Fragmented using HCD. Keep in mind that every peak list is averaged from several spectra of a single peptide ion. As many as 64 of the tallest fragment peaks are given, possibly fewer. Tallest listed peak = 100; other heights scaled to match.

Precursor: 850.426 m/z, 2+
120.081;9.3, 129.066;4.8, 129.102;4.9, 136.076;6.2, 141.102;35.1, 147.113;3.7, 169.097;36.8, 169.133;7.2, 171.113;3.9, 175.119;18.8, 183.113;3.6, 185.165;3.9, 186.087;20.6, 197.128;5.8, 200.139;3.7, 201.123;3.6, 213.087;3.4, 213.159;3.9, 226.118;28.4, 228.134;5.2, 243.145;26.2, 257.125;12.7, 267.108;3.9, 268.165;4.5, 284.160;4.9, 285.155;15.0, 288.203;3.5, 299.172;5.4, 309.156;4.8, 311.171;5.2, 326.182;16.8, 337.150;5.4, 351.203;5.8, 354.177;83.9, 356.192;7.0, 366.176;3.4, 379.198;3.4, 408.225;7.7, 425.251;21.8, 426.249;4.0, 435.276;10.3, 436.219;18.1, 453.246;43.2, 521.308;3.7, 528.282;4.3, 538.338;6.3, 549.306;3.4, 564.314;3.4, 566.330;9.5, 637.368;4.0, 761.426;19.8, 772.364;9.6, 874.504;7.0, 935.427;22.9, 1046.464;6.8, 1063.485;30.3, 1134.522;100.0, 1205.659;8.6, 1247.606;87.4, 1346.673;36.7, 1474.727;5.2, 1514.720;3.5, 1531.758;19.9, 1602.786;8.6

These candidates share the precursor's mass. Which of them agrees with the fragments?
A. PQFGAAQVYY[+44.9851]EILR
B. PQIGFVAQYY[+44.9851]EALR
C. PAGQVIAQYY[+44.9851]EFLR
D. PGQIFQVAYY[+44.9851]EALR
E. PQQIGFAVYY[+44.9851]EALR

(C)
Matched ions (b and y): 5 for A, 5 for B, 19 for C, 3 for D and 7 for E.

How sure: strong
Labelled peaks: {"imm. F": 120.081, "int. AG": 129.066, "imm. Y": 136.076, "a2+": 141.102, "b2+": 169.097, "y1+": 175.119, "int. VI-CO": 185.165, "int. GQ": 186.087, "int. QV-CO": 200.139, "int. VI": 213.159, "b3+": 226.118, "int. QV": 228.134, "int. AGQ": 257.125, "int. GQV": 285.155, "y2+": 288.203, "a4+": 326.182, "b4-NH3+": 337.150, "b4+": 354.177, "int. AGQV": 356.192, "a5+": 425.251, "a5+ isotope": 426.249, "y3+": 435.276, "b5-NH3+": 436.219, "b5+": 453.246, "a6+": 538.338, "b6-NH3+": 549.306, "y4+": 564.314, "b6+": 566.330, "b7+": 637.368, "y5+": 772.364, "y6+": 935.427, "y7-NH3+": 1046.464, "y7+": 1063.485, "y8+": 1134.522, "y9+": 1247.606, "y10+": 1346.673, "y11+": 1474.727, "y12-NH3+": 1514.720, "y12+": 1531.758, "y13+": 1602.786}